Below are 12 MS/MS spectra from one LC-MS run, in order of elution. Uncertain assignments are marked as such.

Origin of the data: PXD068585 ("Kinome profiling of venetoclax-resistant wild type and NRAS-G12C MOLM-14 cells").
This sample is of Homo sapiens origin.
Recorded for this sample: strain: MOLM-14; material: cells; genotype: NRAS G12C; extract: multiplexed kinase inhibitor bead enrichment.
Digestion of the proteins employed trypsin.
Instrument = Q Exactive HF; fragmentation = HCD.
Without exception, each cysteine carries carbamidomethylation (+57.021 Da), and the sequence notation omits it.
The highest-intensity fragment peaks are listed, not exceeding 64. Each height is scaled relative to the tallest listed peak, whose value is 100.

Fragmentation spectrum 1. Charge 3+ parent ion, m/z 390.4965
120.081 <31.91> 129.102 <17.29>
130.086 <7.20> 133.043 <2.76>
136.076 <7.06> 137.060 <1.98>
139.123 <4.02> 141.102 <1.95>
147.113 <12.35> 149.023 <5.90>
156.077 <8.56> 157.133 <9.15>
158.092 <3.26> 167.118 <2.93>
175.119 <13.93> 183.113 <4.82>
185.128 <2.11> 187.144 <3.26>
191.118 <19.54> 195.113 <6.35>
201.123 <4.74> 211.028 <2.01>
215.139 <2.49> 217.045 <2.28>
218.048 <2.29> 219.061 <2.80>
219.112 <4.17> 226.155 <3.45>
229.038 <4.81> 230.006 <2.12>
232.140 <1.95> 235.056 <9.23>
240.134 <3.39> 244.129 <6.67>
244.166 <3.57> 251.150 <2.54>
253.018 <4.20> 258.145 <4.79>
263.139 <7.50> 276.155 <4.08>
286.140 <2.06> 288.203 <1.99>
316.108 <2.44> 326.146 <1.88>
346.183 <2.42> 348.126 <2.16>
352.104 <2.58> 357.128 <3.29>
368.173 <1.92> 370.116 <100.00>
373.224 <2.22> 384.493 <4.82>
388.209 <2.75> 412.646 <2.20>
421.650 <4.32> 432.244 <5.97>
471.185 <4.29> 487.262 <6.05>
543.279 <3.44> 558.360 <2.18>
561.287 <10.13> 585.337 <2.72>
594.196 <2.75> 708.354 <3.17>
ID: EVVEEAENGR, carrying a calcium ion in place of two protons (+37.947 Da) at an undetermined site
Confidence in the match: 40%
Labelled peaks: y1 at 175.119; prec-18(3+) at 384.493; a2 at 201.123; y7(2+) at 421.650; y8(2+) at 471.185; y6(2+) at 357.128; y1-17 at 158.092; y3 at 346.183; y7-18(2+) at 412.646; y6-18(2+) at 348.126; y2 at 232.140

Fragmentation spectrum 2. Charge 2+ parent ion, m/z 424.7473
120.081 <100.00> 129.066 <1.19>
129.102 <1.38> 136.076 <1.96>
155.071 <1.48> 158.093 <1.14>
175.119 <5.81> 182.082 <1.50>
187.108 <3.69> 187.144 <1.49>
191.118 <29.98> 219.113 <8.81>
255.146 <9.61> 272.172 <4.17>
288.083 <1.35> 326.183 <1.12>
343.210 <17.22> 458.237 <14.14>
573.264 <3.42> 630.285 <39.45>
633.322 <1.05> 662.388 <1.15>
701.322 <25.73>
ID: KPLPPEPA
Confidence in the match: 30%
Labelled peaks: y2 at 187.108; b6 at 662.388

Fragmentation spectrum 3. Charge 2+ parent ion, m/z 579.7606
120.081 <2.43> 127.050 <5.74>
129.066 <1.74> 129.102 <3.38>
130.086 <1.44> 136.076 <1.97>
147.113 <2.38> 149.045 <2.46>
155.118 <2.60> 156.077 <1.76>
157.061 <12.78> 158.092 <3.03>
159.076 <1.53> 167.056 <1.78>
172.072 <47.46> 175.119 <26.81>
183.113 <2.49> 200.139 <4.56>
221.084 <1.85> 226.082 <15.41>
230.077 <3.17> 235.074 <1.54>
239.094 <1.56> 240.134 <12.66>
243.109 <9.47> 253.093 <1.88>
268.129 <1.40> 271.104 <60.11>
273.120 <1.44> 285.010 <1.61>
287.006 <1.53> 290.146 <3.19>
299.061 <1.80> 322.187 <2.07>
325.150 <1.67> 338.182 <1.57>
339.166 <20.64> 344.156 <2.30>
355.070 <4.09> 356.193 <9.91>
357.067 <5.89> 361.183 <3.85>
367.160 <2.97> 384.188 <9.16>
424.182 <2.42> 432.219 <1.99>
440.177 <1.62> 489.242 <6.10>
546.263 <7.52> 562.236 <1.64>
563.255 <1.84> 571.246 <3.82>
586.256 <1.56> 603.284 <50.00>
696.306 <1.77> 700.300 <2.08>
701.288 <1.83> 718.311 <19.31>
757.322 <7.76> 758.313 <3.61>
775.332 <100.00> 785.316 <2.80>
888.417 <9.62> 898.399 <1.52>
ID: (ac)-GGNIGDGGGAADR
Confidence in the match: 85%
Labelled peaks: y9 at 775.332; b3 at 271.104; y7 at 603.284; internal-GN at 172.072; y1 at 175.119; y8 at 718.311; b2 at 157.061; a4 at 356.193; y10 at 888.417; a3 at 243.109; b4 at 384.188; y9-18 at 757.322; y6 at 546.263; y5 at 489.242; y3 at 361.183; prec-17(2+) at 571.246; y9-17 at 758.313; y2 at 290.146; internal-GDG at 230.077; y1-17 at 158.092; b4-17 at 367.160; b5-17 at 424.182; y3-17 at 344.156; y8-18 at 700.300; y4 at 432.219; b3-18 at 253.093; y8-17 at 701.288; a2 at 129.066; y7-17 at 586.256; y2-17 at 273.120

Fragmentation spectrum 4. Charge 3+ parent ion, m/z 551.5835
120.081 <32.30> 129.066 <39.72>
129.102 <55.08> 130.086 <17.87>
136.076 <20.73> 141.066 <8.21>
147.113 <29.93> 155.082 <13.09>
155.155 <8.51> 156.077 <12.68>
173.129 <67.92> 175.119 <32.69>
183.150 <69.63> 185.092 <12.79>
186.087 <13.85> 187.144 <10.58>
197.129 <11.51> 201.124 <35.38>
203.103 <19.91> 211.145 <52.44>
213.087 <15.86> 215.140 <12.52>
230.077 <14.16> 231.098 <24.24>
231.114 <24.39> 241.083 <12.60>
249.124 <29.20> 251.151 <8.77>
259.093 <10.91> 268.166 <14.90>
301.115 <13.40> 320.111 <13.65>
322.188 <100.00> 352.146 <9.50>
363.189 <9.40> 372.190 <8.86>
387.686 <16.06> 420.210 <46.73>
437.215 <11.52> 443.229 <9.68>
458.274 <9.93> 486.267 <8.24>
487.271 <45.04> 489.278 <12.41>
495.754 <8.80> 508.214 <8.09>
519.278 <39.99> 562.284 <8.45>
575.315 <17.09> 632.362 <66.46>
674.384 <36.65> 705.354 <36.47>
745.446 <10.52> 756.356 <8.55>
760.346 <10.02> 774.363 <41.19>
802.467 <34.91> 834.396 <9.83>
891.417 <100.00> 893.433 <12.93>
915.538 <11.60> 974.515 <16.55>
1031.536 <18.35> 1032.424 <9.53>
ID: EFLTEEEPDDKGDK picked at isotope +1
Confidence in the match: 60%
Labelled peaks: y1-18 at 129.102; y7 at 774.363; imm. F at 120.081; y1 at 147.113; a2 at 249.124; y1-17 at 130.086; y7(2+) at 387.686; b3-18 at 372.190; y7-18 at 756.356; y5 at 562.284; y9-17(2+) at 508.214

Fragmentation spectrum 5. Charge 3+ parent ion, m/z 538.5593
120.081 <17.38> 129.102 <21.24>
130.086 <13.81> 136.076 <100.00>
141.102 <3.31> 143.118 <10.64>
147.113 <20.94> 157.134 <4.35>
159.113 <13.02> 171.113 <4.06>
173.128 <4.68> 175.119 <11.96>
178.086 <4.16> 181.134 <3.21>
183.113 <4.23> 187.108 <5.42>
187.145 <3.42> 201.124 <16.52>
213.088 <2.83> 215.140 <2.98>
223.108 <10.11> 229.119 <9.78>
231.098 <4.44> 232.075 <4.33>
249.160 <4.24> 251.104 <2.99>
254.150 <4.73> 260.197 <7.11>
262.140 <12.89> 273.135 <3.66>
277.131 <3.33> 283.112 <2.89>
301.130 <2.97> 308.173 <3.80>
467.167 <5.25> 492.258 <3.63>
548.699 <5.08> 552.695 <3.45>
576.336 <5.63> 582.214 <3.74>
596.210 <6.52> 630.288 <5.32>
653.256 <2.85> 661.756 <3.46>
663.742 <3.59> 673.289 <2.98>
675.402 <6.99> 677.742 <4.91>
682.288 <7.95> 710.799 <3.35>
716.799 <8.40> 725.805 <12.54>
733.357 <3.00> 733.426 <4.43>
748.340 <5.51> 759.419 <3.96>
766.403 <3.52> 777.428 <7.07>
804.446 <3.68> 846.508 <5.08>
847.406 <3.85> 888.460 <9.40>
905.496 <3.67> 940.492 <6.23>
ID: YSGAYGASVSDEELK with a calcium ion in place of two protons (+37.947 Da) (unlocalised)
Confidence in the match: 40%
Labelled peaks: imm. Y at 136.076; y1-18 at 129.102; y1 at 147.113; y1-17 at 130.086; y14(2+) at 725.805; a2 at 223.108; y14-18(2+) at 716.799; y13(2+) at 682.288; y2 at 260.197; b2 at 251.104; y13-18(2+) at 673.289

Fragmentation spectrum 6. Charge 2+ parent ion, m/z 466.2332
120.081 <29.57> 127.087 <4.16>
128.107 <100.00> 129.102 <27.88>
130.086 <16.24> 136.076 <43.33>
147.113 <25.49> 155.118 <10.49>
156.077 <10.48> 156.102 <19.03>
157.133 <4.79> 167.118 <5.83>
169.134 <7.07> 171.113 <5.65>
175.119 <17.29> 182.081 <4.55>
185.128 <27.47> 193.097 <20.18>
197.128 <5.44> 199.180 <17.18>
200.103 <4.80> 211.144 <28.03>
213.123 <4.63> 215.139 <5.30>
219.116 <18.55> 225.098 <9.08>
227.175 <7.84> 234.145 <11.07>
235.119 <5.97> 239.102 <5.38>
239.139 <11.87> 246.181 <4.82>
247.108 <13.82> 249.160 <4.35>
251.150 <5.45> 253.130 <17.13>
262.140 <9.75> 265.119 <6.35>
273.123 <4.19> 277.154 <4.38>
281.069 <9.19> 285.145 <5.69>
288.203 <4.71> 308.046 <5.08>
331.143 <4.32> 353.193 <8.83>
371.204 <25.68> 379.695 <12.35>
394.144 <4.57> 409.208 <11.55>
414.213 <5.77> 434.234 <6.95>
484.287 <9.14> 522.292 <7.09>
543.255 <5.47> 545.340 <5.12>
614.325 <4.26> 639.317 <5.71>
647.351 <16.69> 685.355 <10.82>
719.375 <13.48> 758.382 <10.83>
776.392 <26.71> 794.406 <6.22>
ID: M(ox)VYLFDK
Confidence in the match: 85%
Labelled peaks: imm. Y at 136.076; imm. F at 120.081; y1-18 at 129.102; y1 at 147.113; a2 at 219.116; y1-17 at 130.086; b2 at 247.108; y3 at 409.208; y5 at 685.355; y2 at 262.140; y4 at 522.292; prec-64(2+) at 434.234

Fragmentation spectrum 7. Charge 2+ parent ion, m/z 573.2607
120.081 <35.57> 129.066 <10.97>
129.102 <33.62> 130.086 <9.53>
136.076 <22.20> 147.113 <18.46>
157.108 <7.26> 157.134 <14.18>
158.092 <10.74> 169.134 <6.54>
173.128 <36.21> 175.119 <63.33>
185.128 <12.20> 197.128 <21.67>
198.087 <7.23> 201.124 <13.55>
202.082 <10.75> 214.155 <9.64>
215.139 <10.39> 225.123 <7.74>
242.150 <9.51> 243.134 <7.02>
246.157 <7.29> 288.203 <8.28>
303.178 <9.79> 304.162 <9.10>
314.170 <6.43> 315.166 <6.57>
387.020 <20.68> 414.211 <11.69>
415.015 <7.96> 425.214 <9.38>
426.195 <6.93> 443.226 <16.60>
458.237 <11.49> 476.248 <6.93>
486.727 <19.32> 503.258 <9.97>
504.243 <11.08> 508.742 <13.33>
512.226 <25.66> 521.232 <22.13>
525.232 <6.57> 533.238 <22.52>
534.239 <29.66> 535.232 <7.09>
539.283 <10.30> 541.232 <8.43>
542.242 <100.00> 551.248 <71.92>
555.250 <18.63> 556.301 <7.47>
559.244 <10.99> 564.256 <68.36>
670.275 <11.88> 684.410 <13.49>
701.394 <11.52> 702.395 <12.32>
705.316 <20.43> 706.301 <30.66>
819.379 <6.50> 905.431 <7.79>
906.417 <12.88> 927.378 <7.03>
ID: ELIFEETAR with a calcium ion in place of two protons (+37.947 Da); the site is not settled
Confidence in the match: 90%
Labelled peaks: prec-18(2+) at 564.256; y1 at 175.119; imm. F at 120.081; y8(2+) at 508.742; b5 at 670.275; y4-18 at 458.237; y1-17 at 158.092; a2 at 215.139; internal-LIFE(ca) at 541.232; b2-18 at 225.123; y2 at 246.157; y1-18 at 157.108; b2 at 243.134; y4 at 476.248

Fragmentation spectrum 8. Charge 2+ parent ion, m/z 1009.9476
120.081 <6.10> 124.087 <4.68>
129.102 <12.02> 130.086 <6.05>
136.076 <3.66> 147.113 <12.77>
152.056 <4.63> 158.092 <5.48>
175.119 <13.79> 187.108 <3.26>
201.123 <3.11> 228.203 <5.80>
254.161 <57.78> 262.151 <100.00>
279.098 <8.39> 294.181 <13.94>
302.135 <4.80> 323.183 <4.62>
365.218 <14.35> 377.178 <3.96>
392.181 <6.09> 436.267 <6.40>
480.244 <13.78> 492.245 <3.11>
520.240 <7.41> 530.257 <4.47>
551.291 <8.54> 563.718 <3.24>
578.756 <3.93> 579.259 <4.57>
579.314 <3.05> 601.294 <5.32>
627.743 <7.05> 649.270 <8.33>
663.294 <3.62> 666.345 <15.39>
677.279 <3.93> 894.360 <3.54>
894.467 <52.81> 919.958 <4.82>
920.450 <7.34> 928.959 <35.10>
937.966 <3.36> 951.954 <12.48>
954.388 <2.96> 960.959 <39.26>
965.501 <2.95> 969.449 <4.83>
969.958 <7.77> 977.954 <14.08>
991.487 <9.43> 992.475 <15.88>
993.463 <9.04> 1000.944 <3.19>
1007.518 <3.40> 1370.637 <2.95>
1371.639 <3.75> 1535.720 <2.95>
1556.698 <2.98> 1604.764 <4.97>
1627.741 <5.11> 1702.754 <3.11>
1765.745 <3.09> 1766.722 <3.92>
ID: RPS(ph)LDSM(ox)ENQVSVDAFK
Confidence in the match: 95%
Labelled peaks: b2 at 254.161; prec-98(2+) at 960.959; y6 at 666.345; y3 at 365.218; prec-64(2+) at 977.954; y2 at 294.181; y4 at 480.244; y1 at 147.113; y1-18 at 129.102; b5-98 at 551.291; b5 at 649.270; b10(2+) at 627.743; b4-98 at 436.267; imm. F at 120.081; y1-17 at 130.086; b15-98 at 1627.741; internal-SVD at 302.135; b3-98 at 323.183; b10-98(2+)+i at 579.259; b11(2+) at 677.279; b10-98(2+) at 578.756; y12+i at 1371.639; y9 at 1007.518; b9(2+) at 563.718; prec-18(2+) at 1000.944; y15 at 1765.745; y5 at 579.314; b14-98 at 1556.698; y12 at 1370.637

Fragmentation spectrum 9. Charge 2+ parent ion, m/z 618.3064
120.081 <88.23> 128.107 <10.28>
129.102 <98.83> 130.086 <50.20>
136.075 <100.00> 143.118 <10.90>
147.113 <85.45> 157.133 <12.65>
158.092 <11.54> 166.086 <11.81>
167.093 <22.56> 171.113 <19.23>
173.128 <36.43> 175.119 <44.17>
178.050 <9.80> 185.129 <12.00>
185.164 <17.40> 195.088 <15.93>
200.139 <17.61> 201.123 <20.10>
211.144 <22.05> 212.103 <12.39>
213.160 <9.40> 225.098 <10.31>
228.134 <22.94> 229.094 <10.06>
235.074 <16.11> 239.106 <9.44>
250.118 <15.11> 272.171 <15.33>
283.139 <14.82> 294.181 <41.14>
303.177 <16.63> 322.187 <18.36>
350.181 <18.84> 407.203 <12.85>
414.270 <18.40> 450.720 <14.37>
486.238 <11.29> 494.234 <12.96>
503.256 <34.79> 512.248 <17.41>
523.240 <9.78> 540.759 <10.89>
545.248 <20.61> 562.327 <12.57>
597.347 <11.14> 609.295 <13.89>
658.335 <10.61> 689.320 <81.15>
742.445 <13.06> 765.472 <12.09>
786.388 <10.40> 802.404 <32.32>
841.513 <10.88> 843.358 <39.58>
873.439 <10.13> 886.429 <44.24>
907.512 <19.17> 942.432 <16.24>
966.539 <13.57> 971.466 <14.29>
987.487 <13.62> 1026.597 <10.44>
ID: (ac)-LGHGSYGEVFK
Confidence in the match: 85%
Labelled peaks: imm. Y at 136.075; y1-18 at 129.102; imm. F at 120.081; y1 at 147.113; y1-17 at 130.086; y8 at 886.429; y2 at 294.181; b8 at 843.358; internal-GH-28 at 167.093; b10(2+) at 545.248; b3 at 350.181; a3 at 322.187; y9(2+) at 512.248; b9 at 942.432; internal-GH at 195.088; prec-18(2+) at 609.295; b5 at 494.234; b4 at 407.203; a2 at 185.129; y10(2+) at 540.759; a1 at 128.107

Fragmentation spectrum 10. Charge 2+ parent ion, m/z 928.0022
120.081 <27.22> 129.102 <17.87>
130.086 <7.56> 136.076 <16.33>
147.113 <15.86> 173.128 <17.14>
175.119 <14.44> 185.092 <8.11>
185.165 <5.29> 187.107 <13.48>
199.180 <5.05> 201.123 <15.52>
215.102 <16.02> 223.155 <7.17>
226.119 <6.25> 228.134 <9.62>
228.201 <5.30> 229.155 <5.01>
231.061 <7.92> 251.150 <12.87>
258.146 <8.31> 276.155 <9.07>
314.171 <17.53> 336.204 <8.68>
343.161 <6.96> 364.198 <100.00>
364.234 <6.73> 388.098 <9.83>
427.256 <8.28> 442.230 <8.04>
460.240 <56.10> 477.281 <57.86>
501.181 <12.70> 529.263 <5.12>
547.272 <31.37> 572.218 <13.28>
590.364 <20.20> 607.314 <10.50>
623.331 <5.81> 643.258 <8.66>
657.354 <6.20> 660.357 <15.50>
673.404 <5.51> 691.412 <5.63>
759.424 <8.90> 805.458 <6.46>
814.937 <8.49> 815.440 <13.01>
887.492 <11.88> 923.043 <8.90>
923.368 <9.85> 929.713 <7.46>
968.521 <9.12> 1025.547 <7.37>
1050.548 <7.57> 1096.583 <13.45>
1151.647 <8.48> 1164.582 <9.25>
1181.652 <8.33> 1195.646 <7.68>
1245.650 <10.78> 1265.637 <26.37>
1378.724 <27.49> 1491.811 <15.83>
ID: (ac)-AIHLITNYGAVLSPSEK
Confidence in the match: 85%
Labelled peaks: b3 at 364.198; b4 at 477.281; y4 at 460.240; y5 at 547.272; y13 at 1378.724; y12 at 1265.637; b5 at 590.364; y1-18 at 129.102; internal-LS-28 at 173.128; imm. Y at 136.076; y1 at 147.113; y14 at 1491.811; internal-LS at 201.123; y6 at 660.357; b10 at 1096.583; y15(2+)+i at 815.440; internal-IH at 251.150; y9 at 887.492; internal-GAV at 228.134; y11 at 1164.582; b8 at 968.521; y2 at 276.155; y7 at 759.424; a3 at 336.204; y15(2+) at 814.937; y2-18 at 258.146; internal-SP at 185.092; y4-18 at 442.230; b11 at 1195.646; y10 at 1050.548; y1-17 at 130.086; b9 at 1025.547; internal-IH-28 at 223.155; internal-IHL at 364.234; b7 at 805.458; b6 at 691.412; b6-18 at 673.404; y5-18 at 529.263

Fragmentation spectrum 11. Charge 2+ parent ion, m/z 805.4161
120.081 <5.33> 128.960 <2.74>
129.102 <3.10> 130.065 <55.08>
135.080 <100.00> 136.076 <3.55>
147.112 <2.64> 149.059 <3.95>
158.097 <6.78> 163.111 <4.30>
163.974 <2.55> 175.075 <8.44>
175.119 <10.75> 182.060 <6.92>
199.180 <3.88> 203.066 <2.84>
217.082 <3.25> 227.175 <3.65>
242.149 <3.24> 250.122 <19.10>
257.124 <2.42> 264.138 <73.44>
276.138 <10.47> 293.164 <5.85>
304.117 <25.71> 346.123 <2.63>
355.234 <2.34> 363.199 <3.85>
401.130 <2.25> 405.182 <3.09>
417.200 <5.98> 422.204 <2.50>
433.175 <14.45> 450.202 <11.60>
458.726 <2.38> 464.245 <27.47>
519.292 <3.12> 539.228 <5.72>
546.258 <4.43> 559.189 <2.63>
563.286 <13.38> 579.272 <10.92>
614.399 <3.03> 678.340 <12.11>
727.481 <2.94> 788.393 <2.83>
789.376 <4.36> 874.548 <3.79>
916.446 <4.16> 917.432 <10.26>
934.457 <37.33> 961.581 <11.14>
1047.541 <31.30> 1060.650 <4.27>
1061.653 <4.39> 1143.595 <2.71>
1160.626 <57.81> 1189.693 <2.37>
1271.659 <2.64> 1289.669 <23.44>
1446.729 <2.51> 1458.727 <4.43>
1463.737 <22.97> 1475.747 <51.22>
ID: SDSEEVSFIVQLVR picked at isotope +2
Confidence in the match: 70%
Labelled peaks: y8 at 961.581; y1 at 175.119; imm. F at 120.081; y9+i at 1061.653; y9 at 1060.650; y7 at 874.548; y5 at 614.399; y6 at 727.481; b2 at 203.066; y10 at 1189.693; b4-18 at 401.130

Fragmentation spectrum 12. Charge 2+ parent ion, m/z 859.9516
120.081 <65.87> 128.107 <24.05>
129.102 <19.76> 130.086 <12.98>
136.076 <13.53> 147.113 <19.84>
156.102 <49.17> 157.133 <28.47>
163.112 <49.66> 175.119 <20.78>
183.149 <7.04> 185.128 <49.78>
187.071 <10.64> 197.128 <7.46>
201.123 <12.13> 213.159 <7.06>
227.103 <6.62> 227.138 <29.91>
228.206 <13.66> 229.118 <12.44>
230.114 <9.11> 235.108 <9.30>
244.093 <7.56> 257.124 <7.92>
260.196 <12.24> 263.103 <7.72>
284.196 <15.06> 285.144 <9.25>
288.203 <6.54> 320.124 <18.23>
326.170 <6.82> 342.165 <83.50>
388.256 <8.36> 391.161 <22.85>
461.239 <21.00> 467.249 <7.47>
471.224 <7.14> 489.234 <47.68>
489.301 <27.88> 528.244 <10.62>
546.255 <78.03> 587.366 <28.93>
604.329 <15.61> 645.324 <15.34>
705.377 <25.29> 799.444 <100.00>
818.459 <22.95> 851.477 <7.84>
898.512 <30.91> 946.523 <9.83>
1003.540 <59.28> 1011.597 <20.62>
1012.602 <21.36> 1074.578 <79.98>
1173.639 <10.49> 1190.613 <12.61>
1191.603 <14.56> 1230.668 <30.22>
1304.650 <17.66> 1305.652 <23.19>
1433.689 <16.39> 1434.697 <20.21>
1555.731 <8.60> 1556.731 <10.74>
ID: (ac)-LADFGVAGQLTDTQIK
Confidence in the match: 90%
Labelled peaks: b3 at 342.165; y10 at 1074.578; b5 at 546.255; imm. F at 120.081; y9 at 1003.540; b1 at 156.102; b4 at 489.234; y12 at 1230.668; b2 at 227.138; y4 at 489.301; y6 at 705.377; a1 at 128.107; y7 at 818.459; internal-ADFG at 391.161; a4 at 461.239; y1 at 147.113; y1-18 at 129.102; internal-DFG at 320.124; y5 at 604.329; b6 at 645.324; y1-17 at 130.086; y2 at 260.196; internal-AD at 187.071; b5-18 at 528.244; y11 at 1173.639; y8 at 946.523; internal-DF-28 at 235.108; internal-TQ at 230.114; y3 at 388.256; internal-AGQ at 257.124; internal-DF at 263.103; b4-18 at 471.224